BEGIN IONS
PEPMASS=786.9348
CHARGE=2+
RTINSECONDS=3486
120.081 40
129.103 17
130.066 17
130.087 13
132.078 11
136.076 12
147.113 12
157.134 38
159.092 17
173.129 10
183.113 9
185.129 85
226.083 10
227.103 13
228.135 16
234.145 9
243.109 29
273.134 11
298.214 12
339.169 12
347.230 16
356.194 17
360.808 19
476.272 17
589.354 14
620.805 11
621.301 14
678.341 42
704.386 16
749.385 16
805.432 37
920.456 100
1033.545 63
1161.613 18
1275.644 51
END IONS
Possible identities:
* IALNQLDTDIESLK (0.99)
Molecular formula: C68H117N17O25
Theoretical neutral mass: 1571.8407 Da
Precursor mass error: +9.1 ppm
Share of listed intensity explained: 68%
Bond coverage: 11 of 13
Protein match: Actin-binding protein F (abpF, Q54ET6)
Position in protein: 1372-1385
Taxon: Dictyostelium discoideum
Neutral mass: 1571.855 Da
Fragment matches: {"147.113": "y1", "347.230": "y3", "476.272": "y4", "589.354": "y5", "704.386": "y6", "805.432": "y7", "920.456": "y8", "1033.545": "y9", "1161.613": "y10", "1275.644": "y11", "185.129": "b2", "298.214": "b3", "129.103": "y1-18", "130.087": "y1-17", "157.134": "a2", "228.135": "int(LN)", "243.109": "int(NQ)", "356.194": "int(LNQ)"}

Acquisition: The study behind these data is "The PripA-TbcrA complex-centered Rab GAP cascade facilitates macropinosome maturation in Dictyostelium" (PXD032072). The sample was obtained from Dictyostelium discoideum. Protein cleavage by trypsin. Instrument used: Q Exactive. Fragmentation used: HCD.